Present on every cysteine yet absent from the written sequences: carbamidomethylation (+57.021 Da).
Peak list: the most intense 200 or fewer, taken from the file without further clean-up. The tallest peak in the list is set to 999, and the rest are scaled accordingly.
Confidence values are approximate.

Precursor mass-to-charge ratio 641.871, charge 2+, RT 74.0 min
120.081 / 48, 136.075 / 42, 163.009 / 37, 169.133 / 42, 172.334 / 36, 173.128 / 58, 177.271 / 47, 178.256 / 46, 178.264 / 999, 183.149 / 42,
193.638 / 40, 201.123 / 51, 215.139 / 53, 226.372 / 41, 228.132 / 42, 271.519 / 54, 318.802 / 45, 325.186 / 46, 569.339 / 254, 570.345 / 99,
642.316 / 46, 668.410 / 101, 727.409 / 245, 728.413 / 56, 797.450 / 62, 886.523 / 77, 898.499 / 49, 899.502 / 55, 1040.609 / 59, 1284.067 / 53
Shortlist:
- LTGLTEVPVPTR - very likely
Chemical formula: C57H99N15O18 | Theoretical neutral mass: 1281.7293 Da | Cleavages seen: 5 of 11 | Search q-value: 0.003 | Protein match: Anion exchange protein (SLC4A7, A0A2I3MYK2) | Position in protein: 464-475 | Neutral mass: 1281.727 Da | Cleavage: one end was not made by the enzyme
Annotation:
* 569.34 = y5
* 668.41 = y6
* 570.35 = y5 iso1
* 797.45 = y7
* 899.50 = y8 iso1
* 215.14 = b2
* 898.50 = y8

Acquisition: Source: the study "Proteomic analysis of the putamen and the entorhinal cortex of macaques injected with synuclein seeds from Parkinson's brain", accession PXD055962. Sample conditions: organism: Papio (baboon). The digesting enzyme was trypsin. Which instrument and fragmentation? Orbitrap Fusion Lumos and HCD.